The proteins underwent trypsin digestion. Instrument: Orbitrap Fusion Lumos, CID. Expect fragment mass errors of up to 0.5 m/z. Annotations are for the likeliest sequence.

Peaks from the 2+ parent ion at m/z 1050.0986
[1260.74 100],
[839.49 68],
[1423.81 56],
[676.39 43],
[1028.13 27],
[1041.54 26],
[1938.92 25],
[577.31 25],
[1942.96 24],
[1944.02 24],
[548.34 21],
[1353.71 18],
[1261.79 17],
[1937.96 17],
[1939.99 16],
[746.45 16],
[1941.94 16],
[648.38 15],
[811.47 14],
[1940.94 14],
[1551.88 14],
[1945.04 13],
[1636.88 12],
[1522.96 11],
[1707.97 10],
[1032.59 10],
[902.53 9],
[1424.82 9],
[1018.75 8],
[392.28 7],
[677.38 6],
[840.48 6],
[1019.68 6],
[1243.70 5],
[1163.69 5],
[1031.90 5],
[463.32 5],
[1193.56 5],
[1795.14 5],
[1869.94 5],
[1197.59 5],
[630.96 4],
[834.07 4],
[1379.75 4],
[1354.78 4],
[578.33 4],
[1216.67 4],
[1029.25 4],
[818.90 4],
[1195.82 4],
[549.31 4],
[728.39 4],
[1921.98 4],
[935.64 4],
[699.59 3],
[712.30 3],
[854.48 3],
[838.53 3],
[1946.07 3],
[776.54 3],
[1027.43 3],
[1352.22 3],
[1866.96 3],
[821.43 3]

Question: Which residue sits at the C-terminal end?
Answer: Lysine [K].

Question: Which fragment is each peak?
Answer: 548.34 [y(2) +PK[TMTpro]], 746.45 [y(4) +PT], 902.53 [y(5) +R], 1163.69 [y(7) +NF], 1260.74 [y(8) +P], 630.96 [y(8)^2], 1423.81 [y(9) +Y], 1522.96 [y(10) +V], 1636.88 [y(11) +N], 818.90 [y(11)^2], 1707.97 [y(12) +A], 854.48 [y(12)^2], 392.28 [b(1) +[TMTpro]-S], 463.32 [b(2) +A], 577.31 [b(3) +N], 676.39 [b(4) +V], 839.49 [b(5) +Y], 1197.59 [b(8) +PNF], 1353.71 [b(9) +R], 1551.88 [b(11) +PT], 776.54 [b(11)^2], 728.39 [y(4)-H2O], 1243.70 [y(8)-NH3], 821.43 [b(5)-H2O], 648.38 [a(4)], 811.47 [a(5)], 1032.59 [b(7)-H2O or y(6)-NH3], 578.33 [b(3)+i], 677.38 [b(4)+i], 840.48 [b(5)+i], 1261.79 [y(8)+i], 1354.78 [b(9)+i], 1424.82 [y(9)+i]

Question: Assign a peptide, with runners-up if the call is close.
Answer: [TMTpro]-SANVYPNFRPTPK[TMTpro] (confidence 99%)

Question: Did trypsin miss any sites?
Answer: No missed cleavages.

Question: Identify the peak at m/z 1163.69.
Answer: At m/z 1163.69 the ion is y(7), which denotes the last 7 residues (NFRPTPK), charge 1+.

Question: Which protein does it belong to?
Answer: NADH dehydrogenase [ubiquinone] 1 beta subcomplex subunit 4 (Ndufb4, A0A8I5ZPY8), residues 73 to 85; the same sequence is also encoded elsewhere (other genes: 4).

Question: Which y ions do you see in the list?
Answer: y2, y4, y5, y7, y8, y9, y10, y11 and y12.